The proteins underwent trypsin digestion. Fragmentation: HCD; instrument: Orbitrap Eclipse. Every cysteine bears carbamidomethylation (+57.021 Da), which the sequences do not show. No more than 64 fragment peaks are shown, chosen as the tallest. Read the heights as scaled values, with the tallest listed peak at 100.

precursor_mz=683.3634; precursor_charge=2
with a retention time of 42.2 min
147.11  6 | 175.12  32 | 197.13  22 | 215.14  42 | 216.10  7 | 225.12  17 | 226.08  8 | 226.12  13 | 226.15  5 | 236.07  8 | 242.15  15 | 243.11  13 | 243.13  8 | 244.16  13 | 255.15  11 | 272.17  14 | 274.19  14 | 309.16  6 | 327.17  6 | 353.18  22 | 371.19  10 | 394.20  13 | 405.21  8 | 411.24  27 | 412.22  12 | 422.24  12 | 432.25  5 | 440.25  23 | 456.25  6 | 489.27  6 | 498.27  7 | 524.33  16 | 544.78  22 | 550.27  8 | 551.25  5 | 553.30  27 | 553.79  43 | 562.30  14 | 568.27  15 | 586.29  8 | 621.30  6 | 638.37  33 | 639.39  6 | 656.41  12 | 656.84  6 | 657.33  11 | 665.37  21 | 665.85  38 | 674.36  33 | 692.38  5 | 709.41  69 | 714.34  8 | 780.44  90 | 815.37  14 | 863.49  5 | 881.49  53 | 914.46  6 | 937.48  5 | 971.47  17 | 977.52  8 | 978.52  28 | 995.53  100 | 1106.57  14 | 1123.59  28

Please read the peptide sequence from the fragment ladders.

From precursor m/z 683.3634 and charge 2+, the neutral mass comes to 1364.712 Da.

The y series goes from the C-terminus, and its starting value is water plus a proton (19.018):
y1 175.12: +156.10 = R
y2 274.19: +99.07 = V
y3 411.24: +137.05 = H
y4 524.33: +113.09 = L/I
y5 638.37: +114.04 = N
y6 709.41: +71.04 = A
y7 780.44: +71.03 = A
y8 881.49: +101.05 = T
y9 995.53: +114.04 = N
y10 1123.59: +128.06 = Q
What is left from the last y ion to MH+: 242.13 = a gap that fits E + L/I, or K + N (order open)

From a start of one proton (1.007), the b ions read from the N-terminal end:
b2 243.13: +242.12 = a gap that fits E + L/I, or K + N (order open)
b3 371.19: +128.06 = Q
b5 586.29: +215.10 = a gap that fits N + T, or Q + S (order open)
b6 657.33: +71.04 = A

Putting the steps together: <242.12>QNTAANLHVR. This is not a full sequence. I and L are not distinguished.

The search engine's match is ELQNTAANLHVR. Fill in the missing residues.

EL accounts for the 242.12 gap (calc. 242.127).
Calculated mass 1364.716 Da; observed 1364.712 Da.

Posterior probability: 99%
Ion assignments:
mz,ion
175.12,y1
215.14,a2
216.10,internal-NT
225.12,b2-H2O
242.15,internal-LQ
243.11,internal-QN
243.13,b2
274.19,y2
353.18,b3-H2O
371.19,b3
411.24,y3
432.25,y8-H2O²⁺
489.27,y9-H2O²⁺
498.27,y9²⁺
524.33,y4
553.30,y10-H2O²⁺
553.79,y10-NH3²⁺
562.30,y10²⁺
568.27,b5-H2O
586.29,b5
638.37,y5
657.33,b6
674.36,prec-H2O²⁺
692.38,y6-NH3
709.41,y6
780.44,y7
863.49,y8-H2O
881.49,y8
937.48,b9-H2O
977.52,y9-H2O
978.52,y9-NH3
995.53,y9
1106.57,y10-NH3
1123.59,y10